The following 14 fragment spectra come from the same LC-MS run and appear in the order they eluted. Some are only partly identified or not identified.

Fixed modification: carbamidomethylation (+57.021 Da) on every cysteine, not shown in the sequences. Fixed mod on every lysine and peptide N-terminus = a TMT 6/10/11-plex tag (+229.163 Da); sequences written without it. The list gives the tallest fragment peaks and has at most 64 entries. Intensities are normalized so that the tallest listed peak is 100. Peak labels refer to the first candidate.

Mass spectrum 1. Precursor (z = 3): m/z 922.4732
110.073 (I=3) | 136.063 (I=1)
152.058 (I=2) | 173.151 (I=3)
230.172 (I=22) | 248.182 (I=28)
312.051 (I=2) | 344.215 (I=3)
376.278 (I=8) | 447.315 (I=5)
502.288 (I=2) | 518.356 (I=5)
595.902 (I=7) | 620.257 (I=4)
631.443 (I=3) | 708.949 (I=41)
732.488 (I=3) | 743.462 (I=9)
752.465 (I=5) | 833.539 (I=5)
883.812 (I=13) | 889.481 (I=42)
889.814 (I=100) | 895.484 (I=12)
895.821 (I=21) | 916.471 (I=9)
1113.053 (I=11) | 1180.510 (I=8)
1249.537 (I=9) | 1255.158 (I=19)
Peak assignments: 230.17 -> intact tag, 344.22 -> b1, 376.28 -> y1, 447.32 -> y2, 502.29 -> b3, 518.36 -> y3, 595.90 -> y7(2+), 631.44 -> y4, 708.95 -> y9(2+), 732.49 -> y5, 743.46 -> y10-H3PO4(2+), 833.54 -> y6, 1180.51 -> b9, 1249.54 -> b10-H3PO4
Sequence: NGTSSTCQDS[Phospho]PEKTTLAAK at M+2
Assignment confidence: 90%

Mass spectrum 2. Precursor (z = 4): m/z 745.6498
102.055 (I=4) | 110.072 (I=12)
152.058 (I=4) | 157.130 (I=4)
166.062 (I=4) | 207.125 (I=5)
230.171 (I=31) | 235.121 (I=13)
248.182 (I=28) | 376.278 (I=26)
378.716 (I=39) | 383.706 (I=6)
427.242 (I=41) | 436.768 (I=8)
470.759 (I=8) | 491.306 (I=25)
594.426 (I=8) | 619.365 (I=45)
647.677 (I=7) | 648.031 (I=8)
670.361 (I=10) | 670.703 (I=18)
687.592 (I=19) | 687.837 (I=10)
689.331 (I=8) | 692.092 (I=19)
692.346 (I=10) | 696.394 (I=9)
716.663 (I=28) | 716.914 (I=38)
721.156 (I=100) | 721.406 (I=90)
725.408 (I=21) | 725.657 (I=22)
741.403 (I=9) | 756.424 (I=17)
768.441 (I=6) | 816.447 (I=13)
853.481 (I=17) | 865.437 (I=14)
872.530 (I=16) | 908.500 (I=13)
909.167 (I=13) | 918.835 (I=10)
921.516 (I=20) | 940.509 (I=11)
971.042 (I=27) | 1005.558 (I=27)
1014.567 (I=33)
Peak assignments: 102.06 -> Imm-E, 110.07 -> Imm-H, 230.17 -> intact tag, 376.28 -> y1, 378.72 -> y4(2+), 427.24 -> y5(2+), 436.77 -> b4-H3PO4(2+), 470.76 -> y6(2+), 491.31 -> y2, 619.37 -> y3, 670.36 -> y15(3+), 756.42 -> y4, 816.45 -> b10-H3PO4(2+), 853.48 -> y5, 865.44 -> b10(2+), 872.53 -> b4-H3PO4, 921.52 -> b12-H3PO4(2+), 940.51 -> y6, 1014.57 -> b14-H3PO4(2+)
Sequence: KSES[Phospho]PFRETEPLVSPHQDK at M+1
Assignment confidence: 80%
Lower-ranked matches: KS[Phospho]ESPFRETEPLVSPHQDK at M+1 [15%]
The peaks do not settle the modification site.

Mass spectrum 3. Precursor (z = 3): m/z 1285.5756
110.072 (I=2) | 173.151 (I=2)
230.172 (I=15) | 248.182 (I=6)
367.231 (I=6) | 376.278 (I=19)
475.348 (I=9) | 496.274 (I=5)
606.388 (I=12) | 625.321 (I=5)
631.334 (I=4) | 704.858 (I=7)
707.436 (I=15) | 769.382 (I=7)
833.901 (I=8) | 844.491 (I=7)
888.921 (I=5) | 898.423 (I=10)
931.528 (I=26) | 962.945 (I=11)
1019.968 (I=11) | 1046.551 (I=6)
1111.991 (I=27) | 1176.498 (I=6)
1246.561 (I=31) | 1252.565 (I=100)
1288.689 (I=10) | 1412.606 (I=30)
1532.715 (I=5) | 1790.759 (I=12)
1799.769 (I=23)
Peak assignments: 110.07 -> Imm-H, 230.17 -> intact tag, 367.23 -> b1, 376.28 -> y1, 475.35 -> y2, 496.27 -> b2, 606.39 -> y3, 625.32 -> b3, 631.33 -> b8-H2O(2+), 704.86 -> b9(2+), 707.44 -> y4, 769.38 -> b10(2+), 833.90 -> b11(2+), 844.49 -> y5, 898.42 -> b12(2+), 931.53 -> y6, 962.95 -> b13(2+), 1019.97 -> b14(2+), 1046.55 -> y7, 1111.99 -> b16-H3PO4(2+), 1288.69 -> y9, 1412.61 -> b21-H3PO4(2+)
Sequence: HEEQQRELEEEEENS[Phospho]DEDELDSHTMVK at M+2
Assignment confidence: 99%

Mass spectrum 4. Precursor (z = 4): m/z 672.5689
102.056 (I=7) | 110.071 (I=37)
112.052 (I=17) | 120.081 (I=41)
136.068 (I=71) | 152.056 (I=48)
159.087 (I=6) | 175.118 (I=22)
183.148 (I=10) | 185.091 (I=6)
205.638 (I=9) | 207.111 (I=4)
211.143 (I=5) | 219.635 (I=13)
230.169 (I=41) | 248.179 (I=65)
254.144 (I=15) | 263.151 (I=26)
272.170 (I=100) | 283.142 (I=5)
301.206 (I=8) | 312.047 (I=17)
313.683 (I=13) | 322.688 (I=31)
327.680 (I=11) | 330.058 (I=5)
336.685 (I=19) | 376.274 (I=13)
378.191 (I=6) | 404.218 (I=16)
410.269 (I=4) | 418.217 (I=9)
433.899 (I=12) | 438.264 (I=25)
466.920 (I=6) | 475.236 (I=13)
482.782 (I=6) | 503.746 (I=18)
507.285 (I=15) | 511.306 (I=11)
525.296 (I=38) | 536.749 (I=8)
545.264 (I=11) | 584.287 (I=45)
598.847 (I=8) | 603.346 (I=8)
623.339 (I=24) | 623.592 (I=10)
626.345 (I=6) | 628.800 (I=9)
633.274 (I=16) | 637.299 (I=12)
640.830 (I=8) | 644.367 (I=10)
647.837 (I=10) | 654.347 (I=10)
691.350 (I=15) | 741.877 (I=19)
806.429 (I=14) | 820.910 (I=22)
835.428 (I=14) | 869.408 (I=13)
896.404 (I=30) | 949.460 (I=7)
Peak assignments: 102.06 -> Imm-E, 110.07 -> Imm-H, 120.08 -> Imm-F, 175.12 -> y1, 183.15 -> int(LP-CO), 211.14 -> int(LP), 219.64 -> b2(2+), 230.17 -> intact tag, 254.14 -> b3-H2O(2+), 263.15 -> b3(2+), 272.17 -> y2, 301.21 -> b1, 327.68 -> b4-H2O(2+), 336.69 -> b4(2+), 378.19 -> y6-H3PO4(2+), 410.27 -> a2, 418.22 -> b5(2+), 438.26 -> b2, 475.24 -> b6(2+), 503.75 -> b7(2+), 507.29 -> b3-H2O, 511.31 -> y4-H3PO4, 525.30 -> b3, 545.26 -> b8-H2O(2+), 584.29 -> y10-H3PO4(2+), 633.27 -> y10(2+), 640.83 -> y11-H3PO4(2+), 654.35 -> b4-H2O, 691.35 -> y12-H3PO4(2+), 741.88 -> y13-H3PO4(2+), 820.91 -> y15-H3PO4(2+), 835.43 -> b5, 949.46 -> b6
Sequence: AHSFYNGTTTLPISDEDRT[Phospho]PR
Assignment confidence: 98%

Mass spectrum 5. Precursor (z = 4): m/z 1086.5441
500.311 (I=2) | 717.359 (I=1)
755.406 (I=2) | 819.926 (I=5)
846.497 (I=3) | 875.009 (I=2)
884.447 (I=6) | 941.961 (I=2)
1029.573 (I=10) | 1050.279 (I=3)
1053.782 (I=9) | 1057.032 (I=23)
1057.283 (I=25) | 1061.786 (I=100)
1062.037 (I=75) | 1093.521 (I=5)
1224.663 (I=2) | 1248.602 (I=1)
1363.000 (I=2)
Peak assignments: 500.31 -> b2, 717.36 -> y9, 755.41 -> y16(2+), 819.93 -> y17(2+), 846.50 -> b12(2+), 875.01 -> b13(2+), 884.45 -> y18(2+), 941.96 -> y19(2+), 1029.57 -> b16(2+), 1093.52 -> y22-H3PO4(2+), 1224.66 -> y14
Sequence: NRPPLPAGTNSKGPPDFSS[Phospho]DEEREPTPVLGSGAAAAGR at M+2
Assignment confidence: 45%
Lower-ranked matches: NRPPLPAGTNSKGPPDFS[Phospho]SDEEREPTPVLGSGAAAAGR at M+2 [40%]
The peaks do not settle the modification site.

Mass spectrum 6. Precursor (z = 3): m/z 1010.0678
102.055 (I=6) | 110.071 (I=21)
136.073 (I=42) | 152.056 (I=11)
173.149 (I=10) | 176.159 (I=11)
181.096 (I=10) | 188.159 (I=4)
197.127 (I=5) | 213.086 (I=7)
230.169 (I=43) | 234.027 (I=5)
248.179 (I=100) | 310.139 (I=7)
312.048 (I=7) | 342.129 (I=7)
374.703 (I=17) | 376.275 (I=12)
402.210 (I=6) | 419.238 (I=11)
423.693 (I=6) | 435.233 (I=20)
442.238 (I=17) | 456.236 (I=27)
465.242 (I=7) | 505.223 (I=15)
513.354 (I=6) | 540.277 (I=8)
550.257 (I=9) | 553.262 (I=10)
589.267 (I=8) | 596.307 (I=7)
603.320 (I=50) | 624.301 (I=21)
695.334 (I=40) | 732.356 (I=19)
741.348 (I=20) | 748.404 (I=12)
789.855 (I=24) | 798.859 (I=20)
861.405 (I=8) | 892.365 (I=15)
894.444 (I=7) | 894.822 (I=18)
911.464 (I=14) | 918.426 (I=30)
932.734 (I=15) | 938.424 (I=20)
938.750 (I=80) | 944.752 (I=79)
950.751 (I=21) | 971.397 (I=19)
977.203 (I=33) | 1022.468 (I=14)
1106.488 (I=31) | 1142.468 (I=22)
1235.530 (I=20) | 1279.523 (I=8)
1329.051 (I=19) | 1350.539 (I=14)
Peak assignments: 102.06 -> Imm-E, 110.07 -> Imm-H, 136.07 -> Imm-Y, 230.17 -> intact tag, 402.21 -> y3-NH3, 419.24 -> y3, 423.69 -> b5-H3PO4(2+), 505.22 -> b6-H3PO4(2+), 553.26 -> b2, 589.27 -> b8-H3PO4(2+), 603.32 -> y5, 732.36 -> y6, 861.41 -> y7, 918.43 -> y8, 1106.49 -> y10, 1235.53 -> y11, 1350.54 -> y12
Sequence: S[Phospho]RHS[Phospho]SYPAGTEDDEGMGEEPSPFR at M+1
Assignment confidence: 40%
Lower-ranked matches: S[Phospho]RHSS[Phospho]YPAGTEDDEGMGEEPSPFR at M+1 [35%]; SRHS[Phospho]S[Phospho]YPAGTEDDEGMGEEPSPFR at M+1 [20%]
The peaks do not settle the modification site.

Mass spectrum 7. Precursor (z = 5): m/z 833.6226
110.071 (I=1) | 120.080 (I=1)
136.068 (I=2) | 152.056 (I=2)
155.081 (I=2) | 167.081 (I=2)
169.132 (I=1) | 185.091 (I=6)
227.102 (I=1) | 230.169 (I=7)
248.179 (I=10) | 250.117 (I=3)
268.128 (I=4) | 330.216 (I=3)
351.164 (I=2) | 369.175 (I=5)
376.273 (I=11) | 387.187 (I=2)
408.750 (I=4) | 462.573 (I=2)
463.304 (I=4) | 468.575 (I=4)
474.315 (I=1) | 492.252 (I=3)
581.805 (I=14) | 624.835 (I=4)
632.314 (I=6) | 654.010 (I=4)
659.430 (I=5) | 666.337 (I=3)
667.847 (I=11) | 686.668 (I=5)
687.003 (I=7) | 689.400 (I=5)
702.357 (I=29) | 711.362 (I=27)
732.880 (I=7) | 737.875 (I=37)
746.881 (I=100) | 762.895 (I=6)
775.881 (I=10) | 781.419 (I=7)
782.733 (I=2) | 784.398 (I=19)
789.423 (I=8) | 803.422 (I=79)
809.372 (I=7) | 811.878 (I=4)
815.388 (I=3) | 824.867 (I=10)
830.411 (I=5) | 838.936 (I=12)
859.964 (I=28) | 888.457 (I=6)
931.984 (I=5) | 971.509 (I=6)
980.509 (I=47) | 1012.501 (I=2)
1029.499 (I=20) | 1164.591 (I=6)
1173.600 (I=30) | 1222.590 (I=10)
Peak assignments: 167.08 -> int(PS-H2O), 185.09 -> int(PS), 230.17 -> intact tag, 376.27 -> y1, 387.19 -> int(PSTT), 408.75 -> b3(2+), 474.32 -> y4(2+), 581.81 -> b7(2+), 667.85 -> b9(2+), 686.67 -> y14(3+), 687.00 -> y14(3+)+i, 689.40 -> y8(2+), 702.36 -> b10-H2O(2+), 711.36 -> b10(2+), 737.88 -> b11-H2O(2+), 746.88 -> b11(2+), 781.42 -> y10-H3PO4(2+), 803.42 -> b12(2+), 815.39 -> y18(3+), 830.41 -> y10(2+), 838.94 -> y11-H3PO4(2+), 859.96 -> b13(2+), 931.98 -> y13-H3PO4(2+), 980.51 -> y14-H3PO4(2+), 1029.50 -> y14(2+), 1173.60 -> y18-H3PO4(2+), 1222.59 -> y18(2+)
Sequence: NKDSGSDTASAIIPSTTPSVDS[Phospho]DDESVVKDK at M+2
Assignment confidence: 80%
Lower-ranked matches: NKDSGSDTASAIIPSTTPSVDSDDES[Phospho]VVKDK at M+2 [10%]
The peaks do not settle the modification site.

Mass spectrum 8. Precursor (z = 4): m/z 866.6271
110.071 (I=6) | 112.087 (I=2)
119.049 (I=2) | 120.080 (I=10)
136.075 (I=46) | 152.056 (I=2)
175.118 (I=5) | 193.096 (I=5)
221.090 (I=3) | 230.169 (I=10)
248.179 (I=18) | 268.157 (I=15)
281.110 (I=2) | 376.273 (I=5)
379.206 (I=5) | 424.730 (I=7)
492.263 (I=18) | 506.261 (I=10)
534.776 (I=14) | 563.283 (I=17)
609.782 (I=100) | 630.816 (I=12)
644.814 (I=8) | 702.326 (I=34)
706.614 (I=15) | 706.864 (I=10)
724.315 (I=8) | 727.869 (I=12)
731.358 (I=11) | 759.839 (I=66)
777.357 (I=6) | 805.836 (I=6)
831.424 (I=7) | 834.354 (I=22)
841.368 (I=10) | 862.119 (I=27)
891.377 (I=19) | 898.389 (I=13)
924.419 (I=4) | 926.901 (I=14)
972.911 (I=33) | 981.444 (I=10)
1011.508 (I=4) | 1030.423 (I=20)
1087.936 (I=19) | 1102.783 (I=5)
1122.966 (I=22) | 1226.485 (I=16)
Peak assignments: 112.09 -> Imm-R-NH3, 120.08 -> Imm-F, 136.08 -> Imm-Y, 175.12 -> y1, 193.10 -> int(YG-CO), 221.09 -> int(YG), 230.17 -> intact tag, 268.16 -> y4(2+), 379.21 -> y3, 424.73 -> b7(2+), 506.26 -> b8(2+), 534.78 -> b9(2+), 563.28 -> b10(2+), 609.78 -> y11(2+), 644.81 -> b11(2+), 702.33 -> b12(2+), 724.32 -> y13(2+), 759.84 -> b13(2+), 777.36 -> y7-NH3, 831.42 -> b7-NH3, 834.35 -> y15(2+), 841.37 -> b14(2+), 862.12 -> precursor-NH3(4+), 891.38 -> y16(2+), 898.39 -> b15(2+), 924.42 -> y8-NH3, 926.90 -> b16(2+), 972.91 -> y17(2+), 981.44 -> y9-NH3, 1011.51 -> b8, 1030.42 -> y18(2+), 1087.94 -> y19(2+), 1122.97 -> b19(2+), 1226.49 -> y22(2+)
Sequence: RGAYGGGYGGYDDYNGYNDGYGFGSDRFGR at M+1
Assignment confidence: 99%

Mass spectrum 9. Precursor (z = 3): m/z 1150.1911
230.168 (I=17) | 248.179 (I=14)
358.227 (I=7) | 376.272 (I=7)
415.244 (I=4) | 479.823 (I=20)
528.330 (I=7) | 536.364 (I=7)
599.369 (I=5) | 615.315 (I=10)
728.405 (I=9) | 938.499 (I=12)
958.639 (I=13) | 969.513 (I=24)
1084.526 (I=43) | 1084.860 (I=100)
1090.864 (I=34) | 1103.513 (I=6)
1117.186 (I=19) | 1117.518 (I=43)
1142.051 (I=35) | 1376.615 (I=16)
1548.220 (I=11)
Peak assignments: 230.17 -> intact tag, 358.23 -> b1, 415.24 -> b2, 528.33 -> b3, 599.37 -> b4, 615.32 -> y5, 728.41 -> b5, 969.51 -> b8-H3PO4, 1103.51 -> y9, 1117.19 -> precursor-H3PO4(3+), 1117.52 -> precursor-H3PO4(3+)+i, 1142.05 -> y21-H3PO4(2+), 1376.62 -> y12
Sequence: QGLAETAS[Phospho]PVAVSLRS[Phospho]DGSENLCTPQQSR at M+1
Assignment confidence: 40%
Lower-ranked matches: QGLAETAS[Phospho]PVAVS[Phospho]LRSDGSENLCTPQQSR at M+1 [40%]
The peaks do not settle the modification site.

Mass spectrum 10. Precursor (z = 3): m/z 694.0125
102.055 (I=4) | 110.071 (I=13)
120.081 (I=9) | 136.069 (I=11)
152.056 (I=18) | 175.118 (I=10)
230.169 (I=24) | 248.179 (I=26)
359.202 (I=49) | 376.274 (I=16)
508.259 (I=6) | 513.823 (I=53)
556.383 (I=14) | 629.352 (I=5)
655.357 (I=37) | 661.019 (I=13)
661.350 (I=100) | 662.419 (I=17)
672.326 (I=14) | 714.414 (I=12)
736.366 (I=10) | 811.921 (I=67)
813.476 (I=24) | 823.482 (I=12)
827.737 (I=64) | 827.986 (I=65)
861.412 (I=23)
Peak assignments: 120.08 -> Imm-F, 175.12 -> y1, 230.17 -> intact tag, 359.20 -> y3, 508.26 -> b2, 655.36 -> b7-H3PO4(2+), 661.02 -> precursor-H3PO4(3+), 661.35 -> precursor-H3PO4(3+)+i, 672.33 -> y6, 736.37 -> b4, 811.92 -> b10-H3PO4(2+)
Sequence: YDLDFKS[Phospho]PTDPSR at M+1
Assignment confidence: 85%

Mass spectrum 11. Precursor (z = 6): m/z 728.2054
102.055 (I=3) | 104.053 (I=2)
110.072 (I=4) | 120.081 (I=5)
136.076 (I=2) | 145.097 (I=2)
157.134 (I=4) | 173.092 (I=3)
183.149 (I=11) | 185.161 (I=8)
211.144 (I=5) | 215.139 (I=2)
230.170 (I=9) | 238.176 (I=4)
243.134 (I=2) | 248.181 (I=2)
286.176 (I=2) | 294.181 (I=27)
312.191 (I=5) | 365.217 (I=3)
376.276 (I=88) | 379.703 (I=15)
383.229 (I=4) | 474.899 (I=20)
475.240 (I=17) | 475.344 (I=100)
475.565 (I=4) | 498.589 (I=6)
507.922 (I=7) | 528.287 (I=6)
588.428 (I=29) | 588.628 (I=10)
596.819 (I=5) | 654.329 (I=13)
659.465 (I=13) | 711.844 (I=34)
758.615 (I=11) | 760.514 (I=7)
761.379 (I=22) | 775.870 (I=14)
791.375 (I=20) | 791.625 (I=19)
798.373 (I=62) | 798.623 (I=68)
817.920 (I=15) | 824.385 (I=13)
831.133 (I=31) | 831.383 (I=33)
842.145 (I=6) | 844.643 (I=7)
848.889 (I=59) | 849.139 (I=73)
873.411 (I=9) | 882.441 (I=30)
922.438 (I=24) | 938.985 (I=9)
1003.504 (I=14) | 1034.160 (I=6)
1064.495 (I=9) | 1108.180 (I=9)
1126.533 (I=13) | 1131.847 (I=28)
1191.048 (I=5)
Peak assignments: 102.06 -> Imm-E, 104.05 -> Imm-M, 110.07 -> Imm-H, 145.10 -> int(TA-CO), 173.09 -> int(TA), 183.15 -> int(PL-CO), 211.14 -> int(PL), 215.14 -> int(LT), 230.17 -> intact tag, 238.18 -> y2(2+), 243.13 -> int(LE), 286.18 -> int(LTA), 294.18 -> int(PLT-H2O), 312.19 -> int(PLT), 376.28 -> y1, 379.70 -> b4(2+), 383.23 -> int(APLT), 474.90 -> b10(3+), 475.34 -> y2, 507.92 -> b11(3+), 528.29 -> b7(2+), 588.43 -> y3, 588.63 -> b13(3+), 596.82 -> b8(2+), 654.33 -> b9(2+), 659.47 -> y4, 711.84 -> b10(2+), 760.51 -> y5, 761.38 -> b11(2+), 817.92 -> b12(2+), 882.44 -> b13(2+), 938.99 -> b14(2+), 1003.50 -> b15(2+), 1126.53 -> b17(2+)
Sequence: EQRDPTVHDDVLELEMDELNRHECMAPLTALVK at M+2
Assignment confidence: 85%
Lower-ranked matches: EQRDPTVHDDVLELEMDELN[Deamidated]RHECMAPLTALVK at M+1 [15%]
Either deamidation, or the instrument picked a heavier isotope.

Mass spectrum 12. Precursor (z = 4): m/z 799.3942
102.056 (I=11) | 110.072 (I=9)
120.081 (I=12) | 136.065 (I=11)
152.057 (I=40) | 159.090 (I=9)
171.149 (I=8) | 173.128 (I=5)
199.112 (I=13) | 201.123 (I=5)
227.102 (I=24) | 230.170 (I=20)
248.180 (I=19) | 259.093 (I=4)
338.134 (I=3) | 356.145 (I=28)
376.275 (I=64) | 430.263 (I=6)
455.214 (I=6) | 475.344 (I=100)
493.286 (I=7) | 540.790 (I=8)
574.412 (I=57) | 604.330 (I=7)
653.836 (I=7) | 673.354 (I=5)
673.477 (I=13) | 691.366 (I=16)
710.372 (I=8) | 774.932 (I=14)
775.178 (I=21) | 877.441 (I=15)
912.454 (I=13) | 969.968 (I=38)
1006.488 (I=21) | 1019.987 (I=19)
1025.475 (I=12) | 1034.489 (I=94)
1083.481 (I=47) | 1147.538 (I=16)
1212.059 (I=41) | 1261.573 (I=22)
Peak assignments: 102.06 -> Imm-E, 120.08 -> Imm-F, 159.09 -> Imm-W, 173.13 -> int(LS-CO), 201.12 -> int(LS), 227.10 -> int(EP), 230.17 -> intact tag, 259.09 -> int(EE), 338.13 -> int(EPE-H2O), 356.15 -> int(EPE), 376.28 -> y1, 455.21 -> int(PEEV), 475.34 -> y2, 574.41 -> y3, 604.33 -> b3, 673.35 -> b4-H2O, 673.48 -> y4, 691.37 -> b4, 877.44 -> b5, 912.45 -> b11-H3PO4(2+), 969.97 -> b12-H3PO4(2+), 1006.49 -> b6, 1034.49 -> b13-H3PO4(2+), 1083.48 -> b13(2+), 1147.54 -> b15-H3PO4(2+), 1212.06 -> b16-H3PO4(2+), 1261.57 -> b17-H3PO4(2+)
Sequence: TCLSWEFS[Phospho]EKDDEPEEVVVK at M+1
Assignment confidence: 99%

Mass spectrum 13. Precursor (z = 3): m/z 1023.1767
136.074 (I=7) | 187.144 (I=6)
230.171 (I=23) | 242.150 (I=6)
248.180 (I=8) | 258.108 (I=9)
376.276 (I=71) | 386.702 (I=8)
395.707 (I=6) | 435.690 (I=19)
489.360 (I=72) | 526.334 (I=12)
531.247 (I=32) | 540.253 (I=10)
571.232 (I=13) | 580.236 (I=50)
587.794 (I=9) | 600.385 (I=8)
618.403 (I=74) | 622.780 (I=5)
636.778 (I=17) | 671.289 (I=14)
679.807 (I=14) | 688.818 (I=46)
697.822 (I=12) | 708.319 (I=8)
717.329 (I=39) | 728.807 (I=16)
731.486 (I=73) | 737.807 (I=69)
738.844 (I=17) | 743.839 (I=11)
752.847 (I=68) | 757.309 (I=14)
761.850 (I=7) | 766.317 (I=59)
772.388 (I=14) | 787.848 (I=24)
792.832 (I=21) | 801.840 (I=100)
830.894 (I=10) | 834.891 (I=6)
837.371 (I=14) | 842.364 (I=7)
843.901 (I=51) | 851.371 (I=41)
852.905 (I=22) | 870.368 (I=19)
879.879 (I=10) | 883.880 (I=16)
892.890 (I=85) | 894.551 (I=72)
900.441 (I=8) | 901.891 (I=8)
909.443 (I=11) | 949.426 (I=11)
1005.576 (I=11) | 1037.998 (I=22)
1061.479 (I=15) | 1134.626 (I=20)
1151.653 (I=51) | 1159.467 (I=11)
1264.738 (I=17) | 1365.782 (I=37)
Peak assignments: 136.07 -> Imm-Y, 230.17 -> intact tag, 242.15 -> int(LQ), 258.11 -> int(QE), 376.28 -> y1, 386.70 -> b5-H3PO4(2+), 435.69 -> b5(2+), 489.36 -> y2, 526.33 -> b3-H3PO4, 531.25 -> b8-H3PO4(2+), 571.23 -> b8-H2O(2+), 580.24 -> b8(2+), 587.79 -> b9-H3PO4(2+), 618.40 -> y3, 636.78 -> b9(2+), 671.29 -> b10-H2O(2+), 688.82 -> b11-H3PO4(2+), 717.33 -> b12-H3PO4(2+), 728.81 -> b11-H2O(2+), 731.49 -> y4, 737.81 -> b11(2+), 752.85 -> b13-H3PO4(2+), 757.31 -> b12-H2O(2+), 766.32 -> b12(2+), 792.83 -> b13-H2O(2+), 801.84 -> b13(2+), 842.36 -> b14-H2O(2+), 851.37 -> b14(2+), 852.91 -> b15-H3PO4(2+), 870.37 -> b5, 892.89 -> b15-H2O(2+), 894.55 -> y5, 901.89 -> b15(2+), 909.44 -> b16-H3PO4(2+), 949.43 -> b16-H2O(2+), 1005.58 -> y6-H2O, 1038.00 -> b18-H3PO4(2+), 1061.48 -> b8-H3PO4, 1134.63 -> y7-NH3, 1151.65 -> y7, 1159.47 -> b8, 1264.74 -> y8, 1365.78 -> y9
Sequence: ARS[Phospho]MDSSDLSDGAVTLQEYLELK at M+1
Assignment confidence: 99%

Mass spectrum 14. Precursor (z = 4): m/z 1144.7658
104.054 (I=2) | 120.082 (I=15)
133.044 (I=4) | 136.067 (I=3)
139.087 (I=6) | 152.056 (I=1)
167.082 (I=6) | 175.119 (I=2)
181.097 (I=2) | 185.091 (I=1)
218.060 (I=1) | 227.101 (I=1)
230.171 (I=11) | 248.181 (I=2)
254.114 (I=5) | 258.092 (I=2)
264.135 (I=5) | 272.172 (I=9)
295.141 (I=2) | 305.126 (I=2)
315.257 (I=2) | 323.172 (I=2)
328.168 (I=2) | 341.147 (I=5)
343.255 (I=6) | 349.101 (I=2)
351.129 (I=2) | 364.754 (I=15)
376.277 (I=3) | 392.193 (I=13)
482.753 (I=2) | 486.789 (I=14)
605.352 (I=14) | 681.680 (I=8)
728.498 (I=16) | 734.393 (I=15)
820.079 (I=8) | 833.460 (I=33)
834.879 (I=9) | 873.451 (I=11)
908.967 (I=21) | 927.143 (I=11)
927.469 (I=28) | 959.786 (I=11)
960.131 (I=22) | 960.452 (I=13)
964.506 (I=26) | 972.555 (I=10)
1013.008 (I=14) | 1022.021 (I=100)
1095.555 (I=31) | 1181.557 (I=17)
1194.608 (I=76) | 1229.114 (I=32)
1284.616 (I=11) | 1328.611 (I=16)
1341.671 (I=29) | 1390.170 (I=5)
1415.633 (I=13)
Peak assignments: 104.05 -> Imm-M, 120.08 -> Imm-F, 133.04 -> Imm-C(cam), 175.12 -> y1, 218.06 -> int(GC), 227.10 -> int(PE), 230.17 -> intact tag, 272.17 -> y2, 315.26 -> a1, 323.17 -> int(PPQ), 343.26 -> b1, 349.10 -> int(MGC), 364.75 -> y4(2+), 486.79 -> y6(2+), 605.35 -> b3, 681.68 -> y16(3+), 728.50 -> y4, 734.39 -> b4, 833.46 -> b5, 873.45 -> y13(2+), 908.97 -> y14(2+), 959.79 -> y23(3+), 964.51 -> b6, 972.56 -> y6, 1013.01 -> y16-H2O(2+), 1022.02 -> y16(2+), 1095.56 -> y17(2+), 1181.56 -> b8, 1194.61 -> y19(2+), 1229.11 -> y20-H3PO4(2+), 1328.61 -> b9, 1341.67 -> y22-H3PO4(2+), 1415.63 -> b10
Sequence: IFDEVMGCFSDS[Phospho]PPQS[Phospho]PTFPEAGHTSLYDEDKVPR at M+2
Assignment confidence: 75%
Lower-ranked matches: IFDEVMGCFS[Phospho]DSPPQS[Phospho]PTFPEAGHTSLYDEDKVPR at M+2 [20%]
The peaks do not settle the modification site.

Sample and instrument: Sample source (organism): Homo sapiens. Sample details: strain: NCI-H1155; material: cells; health: lung cancer cell line; dose: 1 µM; time: 3 h; extract: IMAC phosphopeptide enrichment; tmt channels: DMSO vehicle, foretinib, cabozantinib (duplicates each). The proteins had been digested by trypsin. The data come from Q Exactive.